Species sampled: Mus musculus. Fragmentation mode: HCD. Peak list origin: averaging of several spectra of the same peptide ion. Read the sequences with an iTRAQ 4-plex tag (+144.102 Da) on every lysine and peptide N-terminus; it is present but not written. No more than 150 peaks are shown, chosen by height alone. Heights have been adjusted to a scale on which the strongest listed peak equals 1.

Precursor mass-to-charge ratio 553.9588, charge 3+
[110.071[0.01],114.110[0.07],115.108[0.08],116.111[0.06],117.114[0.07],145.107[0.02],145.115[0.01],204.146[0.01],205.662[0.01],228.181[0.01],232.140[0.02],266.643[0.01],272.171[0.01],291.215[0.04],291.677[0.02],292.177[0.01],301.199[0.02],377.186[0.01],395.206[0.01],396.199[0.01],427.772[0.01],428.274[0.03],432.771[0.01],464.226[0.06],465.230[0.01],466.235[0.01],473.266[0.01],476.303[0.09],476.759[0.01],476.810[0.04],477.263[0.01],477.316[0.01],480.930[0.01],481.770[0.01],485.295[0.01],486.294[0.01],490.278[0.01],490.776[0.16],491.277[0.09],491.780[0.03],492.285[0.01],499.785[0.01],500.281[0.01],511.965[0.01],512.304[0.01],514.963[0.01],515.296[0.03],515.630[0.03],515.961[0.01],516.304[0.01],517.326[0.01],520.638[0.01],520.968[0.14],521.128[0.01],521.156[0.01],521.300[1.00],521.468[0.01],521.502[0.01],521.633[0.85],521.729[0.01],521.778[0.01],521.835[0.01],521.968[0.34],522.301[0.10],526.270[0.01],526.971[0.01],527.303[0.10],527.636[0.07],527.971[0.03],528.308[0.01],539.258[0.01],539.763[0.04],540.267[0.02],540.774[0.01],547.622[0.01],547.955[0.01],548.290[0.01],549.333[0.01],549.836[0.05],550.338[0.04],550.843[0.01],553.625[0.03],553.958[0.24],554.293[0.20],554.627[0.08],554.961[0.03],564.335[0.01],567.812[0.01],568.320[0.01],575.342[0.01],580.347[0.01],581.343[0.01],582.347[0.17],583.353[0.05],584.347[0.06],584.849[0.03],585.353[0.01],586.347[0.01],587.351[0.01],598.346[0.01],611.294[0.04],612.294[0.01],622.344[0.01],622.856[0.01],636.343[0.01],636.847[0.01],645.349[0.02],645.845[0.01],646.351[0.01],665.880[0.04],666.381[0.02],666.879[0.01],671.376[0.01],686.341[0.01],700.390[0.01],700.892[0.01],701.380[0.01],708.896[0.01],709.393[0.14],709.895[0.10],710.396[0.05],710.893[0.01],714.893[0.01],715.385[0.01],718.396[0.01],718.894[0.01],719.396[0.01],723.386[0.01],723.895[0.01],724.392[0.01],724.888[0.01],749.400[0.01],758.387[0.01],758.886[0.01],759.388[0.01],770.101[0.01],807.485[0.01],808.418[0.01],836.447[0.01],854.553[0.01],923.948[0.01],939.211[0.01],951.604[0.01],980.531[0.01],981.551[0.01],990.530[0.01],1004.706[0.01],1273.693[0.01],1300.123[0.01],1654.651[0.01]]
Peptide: SYS[+79.9663]FPKPGHK
Conf.: very high
Mods: phosphorylation on S3 | Elemental formula: C66[13C]9H115N17[15N]3O20P | Calculated monoisotopic mass: 1658.8547 Da | Backbone bonds with an ion: 9 of 9 | Protein's organism: Mus musculus | Residues whose order the peaks leave open: none
Peak identities: immonium H 110.071, reporter 114.110, reporter 115.108, reporter 116.111, reporter 117.114, cleaved tag 145.107, a1 204.146, b1 232.140, y1 291.215, y4(2+) 291.677, y4(2+)+i 292.177, b2 395.206, y5(2+) 427.772, y2 428.274, b3-H3PO4 464.226, b3-H3PO4+i 465.230, b3-H3PO4+2i 466.235, y6(2+) 476.303, y6(2+)+i 476.810, y6(2+)+2i 477.316, y3 485.295, y3+i 486.294, b6-H3PO4(2+) 490.776, b6-H3PO4(2+)+i 491.277, b6-H3PO4(2+)+2i 491.780, b6-H3PO4(2+)+3i 492.285, FPK internal 517.326, prec-H3PO4(3+) 521.300, prec-H3PO4(3+)+i 521.633, b6(2+) 539.763, b6(2+)+i 540.267, b6(2+)+2i 540.774, prec-H2O(3+) 547.955, prec-H2O(3+)+i 548.290, y7(2+) 549.836, y7(2+)+i 550.338, y7(2+)+2i 550.843, prec(3+) 553.958, prec(3+)+i 554.293, prec(3+)+2i 554.627, prec(3+)+3i 554.961, y4-H2O 564.335, b8-H3PO4(2+) 567.812, b8-H3PO4(2+)+i 568.320, y4 582.347, y4+i 583.353, y8-H3PO4(2+) 584.347, y8-H3PO4(2+)+i 584.849, y8-H3PO4(2+)+2i 585.353, b4-H3PO4 611.294, b4-H3PO4+i 612.294, b9-H3PO4(2+) 636.343, b9-H3PO4(2+)+i 636.847, y9-H3PO4(2+) 665.880, y9-H3PO4(2+)+i 666.381, y9-H3PO4(2+)+2i 666.879, y6 951.604